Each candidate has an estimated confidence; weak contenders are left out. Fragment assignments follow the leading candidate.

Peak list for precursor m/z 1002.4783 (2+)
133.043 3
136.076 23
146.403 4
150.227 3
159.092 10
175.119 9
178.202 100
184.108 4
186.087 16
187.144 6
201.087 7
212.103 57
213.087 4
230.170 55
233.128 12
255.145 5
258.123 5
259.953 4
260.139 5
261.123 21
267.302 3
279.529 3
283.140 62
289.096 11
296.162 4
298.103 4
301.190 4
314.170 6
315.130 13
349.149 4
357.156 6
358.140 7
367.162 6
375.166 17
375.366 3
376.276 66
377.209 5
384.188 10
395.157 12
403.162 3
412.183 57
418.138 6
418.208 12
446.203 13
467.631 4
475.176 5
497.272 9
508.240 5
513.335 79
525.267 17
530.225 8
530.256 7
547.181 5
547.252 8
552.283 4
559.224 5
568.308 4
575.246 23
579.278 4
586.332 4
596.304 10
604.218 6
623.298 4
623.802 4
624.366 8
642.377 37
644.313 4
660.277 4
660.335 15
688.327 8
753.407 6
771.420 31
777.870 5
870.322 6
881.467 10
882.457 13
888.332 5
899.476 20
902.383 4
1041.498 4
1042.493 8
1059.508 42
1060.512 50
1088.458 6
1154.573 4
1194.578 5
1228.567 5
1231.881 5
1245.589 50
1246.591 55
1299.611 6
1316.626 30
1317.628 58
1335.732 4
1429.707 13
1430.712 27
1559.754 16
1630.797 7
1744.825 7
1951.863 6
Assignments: 376.28 = y1 +K(+229.16), 513.34 = y2 +H, 642.38 = y3 +E, 771.42 = y4 +E, 899.48 = y5 +Q, 1059.51 = y6 +C(+57.02), 1245.59 = y7 +W, 623.30 = y7^2, 1316.63 = y8 +A, 1429.71 = y9 +L, 261.12 = b2 +YP, 375.17 = b3 +N, 446.20 = b4 +A, 575.25 = b5 +E, 688.33 = b6 +L, 624.37 = y3-H2O, 753.41 = y4-H2O, 881.47 = y5-H2O, 882.46 = y5-NH3, 1041.50 = y6-H2O, 1228.57 = y7-NH3, 357.16 = b3-H2O, 358.14 = b3-NH3, 1088.46 = b9-NH3, 233.13 = a2, 418.21 = a4, 547.25 = a5, 660.34 = a6, 283.14 = internal-PNA, 296.16 = internal-AEL-H2O, 314.17 = internal-AEL, 315.13 = internal-NAE, 412.18 = internal-PNAE, 418.14 = internal-C(+57.02)QE, 475.18 = internal-WC(+57.02)Q, 525.27 = internal-PNAEL, 547.18 = internal-C(+57.02)QEE, 596.30 = internal-PNAELA, 604.22 = internal-WC(+57.02)QE, 133.04 = imm(C(cam)), 136.08 = imm(Y), 159.09 = imm(W), 230.17 = intact tag, 623.80 = y7^2 isotope, 1060.51 = y6 isotope, 1246.59 = y7 isotope
Best hit: YPNAELAWC(+57.02)QEEHK(+229.16), near certain
Mods: carbamidomethylation on C9 and a TMT 6/10/11-plex tag on K14
Formula: C86[13C]4H131N22[15N]O27S
Calculated mass: 2002.9410 Da
Precursor mass error: +0.5 ppm
Bonds covered: 12 of 13
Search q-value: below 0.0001
Protein match: 2-oxoglutarate dehydrogenase complex component E1 (Ogdh, Q60597)

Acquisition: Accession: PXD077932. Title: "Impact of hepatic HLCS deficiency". Species of origin: Mus musculus. Conditions of this sample: run type: fraction series; material: liver; genotype: Hlcs floxed; time: 24 h fasted; tmt mix: eGFP-injected control and iCre-injected Hlcs liver knockout; fraction: 24. enzyme=trypsin. For these measurements the instrument was Orbitrap Fusion Lumos and fragmentation was done by HCD.